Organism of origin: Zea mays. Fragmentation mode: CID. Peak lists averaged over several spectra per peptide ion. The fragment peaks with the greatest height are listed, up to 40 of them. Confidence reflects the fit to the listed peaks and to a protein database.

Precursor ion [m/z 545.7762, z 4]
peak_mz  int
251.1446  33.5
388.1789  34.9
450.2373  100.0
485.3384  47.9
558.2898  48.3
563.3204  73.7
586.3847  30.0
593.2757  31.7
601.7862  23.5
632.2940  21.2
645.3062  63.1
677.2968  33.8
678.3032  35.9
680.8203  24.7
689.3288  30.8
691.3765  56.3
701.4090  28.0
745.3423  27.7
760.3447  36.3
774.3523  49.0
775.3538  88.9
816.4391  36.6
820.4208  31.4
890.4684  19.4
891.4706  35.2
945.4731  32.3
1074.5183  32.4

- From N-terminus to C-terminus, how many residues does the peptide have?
  19 residues long.

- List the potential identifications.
  IHAQIQEASQEEDDTPLKK - almost certain, 99%

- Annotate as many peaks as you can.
  485.3384 -> y4 | 586.3847 -> y5 | 701.4090 -> y6 | 816.4391 -> y7 | 945.4731 -> y8 | 1074.5183 -> y9 | 601.7862 -> y10++ | 645.3062 -> y11++ | 680.8203 -> y12++ | 745.3423 -> y13++ | 251.1446 -> b2 | 450.2373 -> b4 | 563.3204 -> b5 | 691.3765 -> b6 | 820.4208 -> b7 | 891.4706 -> b8 | 593.2757 -> y10-NH3++

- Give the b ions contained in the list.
  b2, b4, b5, b6, b7 and b8.

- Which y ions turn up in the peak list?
  y4, y5, y6, y7, y8, y9, y10, y11, y12 and y13.

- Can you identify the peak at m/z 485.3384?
  Peak m/z 485.3384 -> y4: the last 4 residues (PLKK), charge 1+.